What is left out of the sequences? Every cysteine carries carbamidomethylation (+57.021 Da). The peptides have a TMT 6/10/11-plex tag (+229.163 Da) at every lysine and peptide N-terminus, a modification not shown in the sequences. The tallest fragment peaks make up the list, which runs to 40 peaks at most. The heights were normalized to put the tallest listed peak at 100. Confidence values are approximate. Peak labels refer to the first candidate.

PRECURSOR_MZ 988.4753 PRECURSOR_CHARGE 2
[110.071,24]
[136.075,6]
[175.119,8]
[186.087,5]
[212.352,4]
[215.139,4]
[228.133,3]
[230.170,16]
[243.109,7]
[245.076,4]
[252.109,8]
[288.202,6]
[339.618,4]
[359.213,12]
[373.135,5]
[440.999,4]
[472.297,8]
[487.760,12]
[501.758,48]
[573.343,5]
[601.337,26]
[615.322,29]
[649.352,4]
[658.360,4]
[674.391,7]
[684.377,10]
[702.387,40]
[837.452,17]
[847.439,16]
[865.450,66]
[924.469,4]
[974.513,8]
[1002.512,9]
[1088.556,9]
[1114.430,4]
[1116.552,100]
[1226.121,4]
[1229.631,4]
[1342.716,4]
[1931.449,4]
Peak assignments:
359.21: b_1
472.30: b_2
601.34: b_3
702.39: b_4
865.45: b_5
1002.51: b_6
1116.55: b_7
1229.63: b_8
615.32: b_8^2
1342.72: b_9
245.08: y_2-H2O
373.14: y_3-H2O
684.38: b_4-H2O
847.44: b_5-H2O
573.34: a_3
674.39: a_4
837.45: a_5
974.51: a_6
1088.56: a_7
186.09: int(GQ)
228.13: int(NL)
243.11: int(GGQ)
252.11: int(HN)
110.07: H immonium
136.08: Y immonium
230.17: tag ion
Assignment: EIETYHNLLEGGQED
Match probability: 99%
Chemical formula: C82[13C]4H131N20[15N]O32; Theoretical neutral mass: 1974.9374 Da; Error: -0.7 ppm; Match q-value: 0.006; Species: Homo sapiens

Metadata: The sample was obtained from Mus musculus. The sample: strain: C57BL/6J; genotype: wild type. The protein sample was treated with trypsin for digestion. The experiment used Orbitrap Fusion Lumos as its mass spectrometer.